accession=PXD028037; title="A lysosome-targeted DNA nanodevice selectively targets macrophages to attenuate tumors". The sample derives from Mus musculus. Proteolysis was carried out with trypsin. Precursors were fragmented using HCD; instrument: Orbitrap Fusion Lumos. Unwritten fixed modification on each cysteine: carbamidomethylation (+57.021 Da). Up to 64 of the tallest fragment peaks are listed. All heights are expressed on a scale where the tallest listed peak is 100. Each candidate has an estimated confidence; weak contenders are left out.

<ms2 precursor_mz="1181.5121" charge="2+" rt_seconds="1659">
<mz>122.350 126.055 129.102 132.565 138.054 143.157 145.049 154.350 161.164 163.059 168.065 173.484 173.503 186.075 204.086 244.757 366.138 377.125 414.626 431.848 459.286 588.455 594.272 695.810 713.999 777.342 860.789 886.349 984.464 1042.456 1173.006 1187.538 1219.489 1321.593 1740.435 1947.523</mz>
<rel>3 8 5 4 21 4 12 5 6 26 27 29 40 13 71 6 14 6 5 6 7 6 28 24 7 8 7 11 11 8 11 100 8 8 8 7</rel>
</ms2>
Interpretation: [Gln->pyro-Glu]-QKSDAEEDGVTGSQDEEDSKPK (60%); else other (40%)
Neutral mass: 2361.010 Da
Fragment annotation: [(129.10, "y1-H2O"), (459.29, "y4"), (886.35, "b8"), (1173.01, "p-NH3++")]